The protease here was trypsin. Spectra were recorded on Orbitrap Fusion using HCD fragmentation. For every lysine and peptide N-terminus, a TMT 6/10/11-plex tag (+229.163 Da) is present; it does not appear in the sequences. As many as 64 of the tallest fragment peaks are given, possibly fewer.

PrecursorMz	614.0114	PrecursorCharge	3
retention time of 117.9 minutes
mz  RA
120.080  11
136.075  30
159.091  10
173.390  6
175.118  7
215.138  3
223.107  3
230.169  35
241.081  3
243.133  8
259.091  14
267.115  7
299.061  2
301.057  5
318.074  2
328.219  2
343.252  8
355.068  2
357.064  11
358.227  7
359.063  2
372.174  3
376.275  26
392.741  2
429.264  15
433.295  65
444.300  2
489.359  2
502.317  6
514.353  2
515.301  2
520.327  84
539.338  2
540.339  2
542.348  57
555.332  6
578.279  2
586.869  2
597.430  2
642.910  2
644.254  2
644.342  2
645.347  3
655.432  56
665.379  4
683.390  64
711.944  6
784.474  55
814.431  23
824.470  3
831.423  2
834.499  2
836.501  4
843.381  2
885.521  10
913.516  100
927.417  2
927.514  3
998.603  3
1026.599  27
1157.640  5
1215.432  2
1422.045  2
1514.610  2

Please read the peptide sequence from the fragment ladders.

Neutral mass 1839.012 Da (precursor m/z 614.0114, 3+).

y ions: C-terminus first, starting mass water plus a proton (19.018):
y1 376.275: +357.257 = K(+229.16)
y2 433.295: +57.020 = G
y3 520.327: +87.032 = S
y4 683.390: +163.063 = Y
y5 814.431: +131.041 = M
y6 927.514: +113.083 = L/I
Subtracting the last y ion from MH+: 912.51 = an unread stretch

b series, N-terminal residue first, counted from a proton (1.007):
b1 358.227: +357.220 = Q with the terminal +229.16
b2 429.264: +71.037 = A
b3 542.348: +113.084 = L/I
b4 655.432: +113.084 = L/I
b5 784.474: +129.042 = E
b6 913.516: +129.042 = E
b7 1026.599: +113.083 = L/I
b8 1157.640: +131.041 = M

QALIEELMYSGK, calculated mass 1839.022 Da, is the peptide that was matched. These steps cannot tell L from I.

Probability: 99%
Labelled peaks:
- 136.075: imm(Y)
- 215.138: internal IE-CO
- 230.169: tag ion
- 241.081: internal EE-H2O
- 243.133: internal IE
- 259.091: internal EE
- 358.227: b1
- 372.174: internal IEE
- 376.275: y1
- 429.264: b2
- 433.295: y2
- 502.317: y3-H2O
- 514.353: a3
- 520.327: y3
- 542.348: b3
- 655.432: b4
- 665.379: y4-H2O
- 683.390: y4
- 784.474: b5
- 814.431: y5
- 885.521: a6
- 913.516: b6
- 927.514: y6
- 998.603: a7
- 1026.599: b7
- 1157.640: b8